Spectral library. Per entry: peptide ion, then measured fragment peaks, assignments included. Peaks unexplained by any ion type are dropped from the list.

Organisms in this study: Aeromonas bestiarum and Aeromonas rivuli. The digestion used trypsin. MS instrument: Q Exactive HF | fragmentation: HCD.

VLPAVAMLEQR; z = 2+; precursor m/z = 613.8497
158.093[14] = y1-NH3
175.119[38] = y1
185.165[100] = a2
213.160[27] = b2
268.165[77] = int PAV
282.180[6] = int LPA
285.168[6] = y2-H2O
286.152[13] = y2-NH3
303.177[59] = y2
339.202[27] = int PAVA
432.214[15] = y3
545.306[21] = y4
676.348[33] = y5
747.380[55] = y6
846.451[46] = y7
917.485[29] = y8
1014.539[24] = y9
Match confidence: 99%

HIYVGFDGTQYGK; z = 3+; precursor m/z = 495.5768
120.081[100] = F immonium
129.102[10] = y1-H2O
130.087[4] = y1-NH3
131.081[1] = int GT-CO
136.076[6] = Y immonium
141.066[3] = int GT-H2O
147.113[6] = y1
159.077[1] = int GT
177.102[6] = int GF-CO
186.125[3] = y2-H2O
187.109[1] = y2-NH3
204.134[7] = y2
205.097[2] = int GF
212.104[1] = int TQ-H2O
223.155[10] = a2
230.115[1] = int TQ
251.150[11] = b2
263.103[2] = int FD
320.124[1] = int GFD
367.197[5] = y3
396.202[6] = b3-H2O
414.215[4] = b3
478.235[3] = y4-NH3
513.284[2] = b4
570.305[4] = b5
596.307[1] = y5
653.332[2] = y6
750.341[1] = y7-H2O
768.354[2] = y7
Match confidence: 99%